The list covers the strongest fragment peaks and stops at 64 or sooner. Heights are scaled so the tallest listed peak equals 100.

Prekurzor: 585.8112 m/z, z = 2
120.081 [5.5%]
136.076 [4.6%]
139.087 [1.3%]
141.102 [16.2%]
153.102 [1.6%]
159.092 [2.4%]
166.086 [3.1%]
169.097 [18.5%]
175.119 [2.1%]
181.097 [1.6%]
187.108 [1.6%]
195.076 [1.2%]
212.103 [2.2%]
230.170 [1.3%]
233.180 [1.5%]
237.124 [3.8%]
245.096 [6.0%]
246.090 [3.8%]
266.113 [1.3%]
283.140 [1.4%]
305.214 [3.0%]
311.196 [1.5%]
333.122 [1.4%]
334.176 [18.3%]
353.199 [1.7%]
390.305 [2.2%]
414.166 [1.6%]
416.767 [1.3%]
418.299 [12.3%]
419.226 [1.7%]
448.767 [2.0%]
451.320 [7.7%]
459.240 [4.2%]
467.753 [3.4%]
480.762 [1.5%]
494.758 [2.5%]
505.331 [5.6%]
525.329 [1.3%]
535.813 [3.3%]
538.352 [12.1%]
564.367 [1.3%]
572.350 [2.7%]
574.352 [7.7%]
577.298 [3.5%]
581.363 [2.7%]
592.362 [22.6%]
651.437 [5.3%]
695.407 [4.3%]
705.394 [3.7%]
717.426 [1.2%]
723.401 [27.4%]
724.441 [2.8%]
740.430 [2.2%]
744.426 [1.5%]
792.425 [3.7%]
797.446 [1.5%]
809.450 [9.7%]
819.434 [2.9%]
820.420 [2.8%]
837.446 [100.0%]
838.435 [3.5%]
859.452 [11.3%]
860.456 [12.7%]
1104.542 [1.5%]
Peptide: [+304.2071]-LSSMNPAF 0.99
Molecular formula: C46[13C]7H84N10[15N]2O15S | Intensity explained: 69% | Protein match: Serine/threonine-protein kinase mTOR (Mtor, Q9JLN9) | Protein's organism: Mus musculus | Neutral mass: 1169.608 Da | Cleavage: one end was not made by the enzyme
Assignments:
120.081 immonium F
141.102 internal-PA-CO
166.086 y(1)+
169.097 internal-PA
212.103 internal-NP
237.124 y(2)+
246.090 internal-MN
283.140 internal-NPA
305.214 intact tag
333.122 internal-SMN
334.176 y(3)+
390.305 a(1)+
418.299 b(1)+
505.331 b(2)+
564.367 a(3)+
574.352 b(3)-H2O+
577.298 precursor-NH3++
592.362 b(3)+
695.407 a(4)+
705.394 b(4)-H2O+
723.401 b(4)+
809.450 a(5)+
819.434 b(5)-H2O+
820.420 b(5)-NH3+
837.446 b(5)+

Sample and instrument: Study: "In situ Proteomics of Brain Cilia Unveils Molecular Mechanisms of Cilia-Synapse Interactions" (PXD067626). Organism(s): Mus musculus. Sample details: extract: streptavidin-enriched biotinylated proteins; fraction: fraction 8. The proteins were cleaved with trypsin. For these spectra the fragmentation method was HCD.